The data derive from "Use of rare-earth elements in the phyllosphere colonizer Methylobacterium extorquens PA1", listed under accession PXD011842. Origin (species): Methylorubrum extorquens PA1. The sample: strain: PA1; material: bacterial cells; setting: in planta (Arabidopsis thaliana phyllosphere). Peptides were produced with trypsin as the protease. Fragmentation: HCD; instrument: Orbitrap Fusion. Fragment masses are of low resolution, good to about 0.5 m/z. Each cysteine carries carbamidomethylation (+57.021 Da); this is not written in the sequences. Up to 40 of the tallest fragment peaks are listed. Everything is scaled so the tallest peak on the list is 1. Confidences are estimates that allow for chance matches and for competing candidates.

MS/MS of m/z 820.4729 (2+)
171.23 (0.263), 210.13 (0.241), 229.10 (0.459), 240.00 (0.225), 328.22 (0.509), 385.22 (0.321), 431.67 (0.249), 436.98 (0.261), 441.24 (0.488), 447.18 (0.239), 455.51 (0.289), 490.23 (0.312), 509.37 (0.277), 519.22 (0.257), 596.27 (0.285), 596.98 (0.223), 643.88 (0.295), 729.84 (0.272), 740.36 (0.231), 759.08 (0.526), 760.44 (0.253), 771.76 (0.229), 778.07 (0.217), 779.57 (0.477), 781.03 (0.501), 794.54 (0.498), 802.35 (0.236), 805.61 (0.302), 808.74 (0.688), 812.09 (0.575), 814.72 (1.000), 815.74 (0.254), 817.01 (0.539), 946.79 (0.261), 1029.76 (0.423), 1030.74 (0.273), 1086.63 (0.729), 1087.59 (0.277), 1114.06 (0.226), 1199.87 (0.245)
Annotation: 447.18 y5; 760.44 y8; 1029.76 y11; 1086.63 y12; 1199.87 y13; 229.10 b2; 328.22 b3; 441.24 b4; 1030.74 y11 isotope; 1087.59 y12 isotope
Plausible peptides:
  VEVLLGPTALLSGGTGR, strong
Precursor mass error: +0.5 ppm
Share of listed intensity explained: 27%
Bonds covered: 7 of 16